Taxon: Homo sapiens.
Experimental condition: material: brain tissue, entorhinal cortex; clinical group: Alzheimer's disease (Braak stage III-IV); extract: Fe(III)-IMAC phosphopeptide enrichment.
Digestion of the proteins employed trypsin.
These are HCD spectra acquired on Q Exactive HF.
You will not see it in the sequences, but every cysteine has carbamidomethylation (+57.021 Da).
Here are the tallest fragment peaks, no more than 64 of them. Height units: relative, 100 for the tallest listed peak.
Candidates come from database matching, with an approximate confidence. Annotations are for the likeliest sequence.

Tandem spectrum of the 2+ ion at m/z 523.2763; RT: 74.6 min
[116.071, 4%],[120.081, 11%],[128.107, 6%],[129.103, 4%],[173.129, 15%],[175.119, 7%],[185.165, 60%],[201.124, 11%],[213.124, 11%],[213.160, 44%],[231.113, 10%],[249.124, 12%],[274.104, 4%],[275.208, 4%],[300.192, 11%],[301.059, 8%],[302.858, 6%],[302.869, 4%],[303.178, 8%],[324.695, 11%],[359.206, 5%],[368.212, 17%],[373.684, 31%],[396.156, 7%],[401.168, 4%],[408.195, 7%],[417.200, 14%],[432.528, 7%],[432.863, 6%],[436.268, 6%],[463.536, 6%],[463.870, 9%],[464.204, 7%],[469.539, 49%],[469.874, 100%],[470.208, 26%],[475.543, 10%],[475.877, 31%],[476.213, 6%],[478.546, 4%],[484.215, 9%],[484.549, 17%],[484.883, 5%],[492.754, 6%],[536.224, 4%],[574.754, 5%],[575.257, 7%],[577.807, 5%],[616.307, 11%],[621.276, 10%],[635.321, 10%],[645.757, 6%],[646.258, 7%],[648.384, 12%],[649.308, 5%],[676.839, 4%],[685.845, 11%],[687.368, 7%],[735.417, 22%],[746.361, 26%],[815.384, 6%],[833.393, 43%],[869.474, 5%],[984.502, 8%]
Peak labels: 116.071 = y1, 185.165 = a2, 213.124 = y2, 213.160 = b2, 300.192 = b3, 324.695 = y6-98^2, 368.212 = y7-98^2, 373.684 = y6^2, 408.195 = y7-18^2, 417.200 = y7^2, 536.224 = y4, 648.384 = y6-98, 649.308 = y5, 735.417 = y7-98, 746.361 = y6, 815.384 = y7-18, 833.393 = y7
Potential peptides:
1) VLSPLRS[Phospho]PP (confident)
Modifications: phosphorylation on S7 | Precursor error: +1.1 ppm | Explained intensity: 38% | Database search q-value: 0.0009 | Organism: Homo sapiens | Peptide ends: one end was not made by the enzyme | Stretches of unproven order: V1-L2, R6-S7